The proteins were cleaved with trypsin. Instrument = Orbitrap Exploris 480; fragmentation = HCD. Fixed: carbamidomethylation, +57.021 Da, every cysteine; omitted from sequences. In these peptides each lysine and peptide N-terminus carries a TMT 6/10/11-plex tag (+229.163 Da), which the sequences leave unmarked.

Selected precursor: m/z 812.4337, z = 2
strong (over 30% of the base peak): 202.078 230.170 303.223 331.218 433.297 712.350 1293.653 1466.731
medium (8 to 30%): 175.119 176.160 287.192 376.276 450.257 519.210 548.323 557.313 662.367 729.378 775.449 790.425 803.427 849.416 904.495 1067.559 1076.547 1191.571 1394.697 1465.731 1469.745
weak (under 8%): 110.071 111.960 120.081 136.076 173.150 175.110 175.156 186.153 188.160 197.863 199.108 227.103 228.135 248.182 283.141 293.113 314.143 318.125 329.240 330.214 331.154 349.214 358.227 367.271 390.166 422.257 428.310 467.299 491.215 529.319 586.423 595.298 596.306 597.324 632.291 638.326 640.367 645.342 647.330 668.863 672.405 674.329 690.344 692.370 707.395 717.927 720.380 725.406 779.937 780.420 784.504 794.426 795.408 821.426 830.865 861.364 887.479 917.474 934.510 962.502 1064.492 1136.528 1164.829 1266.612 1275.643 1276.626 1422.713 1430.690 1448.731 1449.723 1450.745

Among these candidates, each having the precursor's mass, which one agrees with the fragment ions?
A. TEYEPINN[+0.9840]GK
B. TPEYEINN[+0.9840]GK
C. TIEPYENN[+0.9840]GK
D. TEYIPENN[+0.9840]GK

Option B.

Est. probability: 99%
Labelled peaks: {"376.276": "y1", "433.297": "y2", "548.323": "y3", "662.367": "y4", "775.449": "y5", "904.495": "y6", "1067.559": "y7", "1293.653": "y9", "647.330": "y9^2+", "331.218": "b1", "557.313": "b3", "720.380": "b4", "849.416": "b5", "962.502": "b6", "1076.547": "b7", "1191.571": "b8", "645.342": "y4-NH3", "1275.643": "y9-H2O", "1276.626": "y9-NH3", "638.326": "y9-H2O^2+", "303.223": "a1", "529.319": "a3", "821.426": "a5", "934.510": "a6", "803.427": "p-H2O^2+", "199.108": "internal PE-CO", "227.103": "internal PE", "228.135": "internal IN", "293.113": "internal EY", "390.166": "internal PEY", "519.210": "internal PEYE", "632.291": "internal PEYEI", "136.076": "immonium Y", "230.170": "tag ion"}